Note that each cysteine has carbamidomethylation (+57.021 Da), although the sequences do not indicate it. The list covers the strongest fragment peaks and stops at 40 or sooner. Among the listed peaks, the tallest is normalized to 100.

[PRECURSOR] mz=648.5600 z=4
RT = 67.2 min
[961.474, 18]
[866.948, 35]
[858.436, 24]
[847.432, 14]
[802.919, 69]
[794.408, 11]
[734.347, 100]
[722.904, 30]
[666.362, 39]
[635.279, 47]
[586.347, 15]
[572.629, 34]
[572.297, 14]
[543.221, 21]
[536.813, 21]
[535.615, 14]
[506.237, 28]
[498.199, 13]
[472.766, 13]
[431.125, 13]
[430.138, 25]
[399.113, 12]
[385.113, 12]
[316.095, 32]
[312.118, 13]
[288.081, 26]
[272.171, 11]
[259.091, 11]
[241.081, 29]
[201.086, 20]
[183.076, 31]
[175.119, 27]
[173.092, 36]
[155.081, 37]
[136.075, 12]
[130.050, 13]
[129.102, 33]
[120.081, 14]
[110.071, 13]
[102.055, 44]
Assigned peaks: y1 +R 175.119, y2 +P 272.171, y8++ 472.766, y9++ +K 536.813, y10++ +V 586.347, y11++ +C 666.362, y12++ +L 722.904, y13++ +C 802.919, y13+++ 535.615, y14++ +Q 866.948, b2 +EA 201.086, y13-NH3++ 794.408, y14-NH3++ 858.436, b2-H2O 183.076, b3-H2O 312.118, a1 102.055, a2 173.092, int EE-H2O 241.081, int EE 259.091, int DGD 288.081
Peptide: EAEEDGDLQCLCVKTTSQVRPR, probable
PTMs: only the fixed ones; Molecular formula: C104H175N33O40S2; Calculated monoisotopic mass: 2590.2116 Da; Share of listed intensity explained: 51%; Backbone bonds with an ion: 10 of 21; Precursor neutral mass: 2590.211 Da; Order not shown by the fragments: E1-A2, E3-L8, T15-R20

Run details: The sample comes from Homo sapiens. Note that fragmentation was by HCD.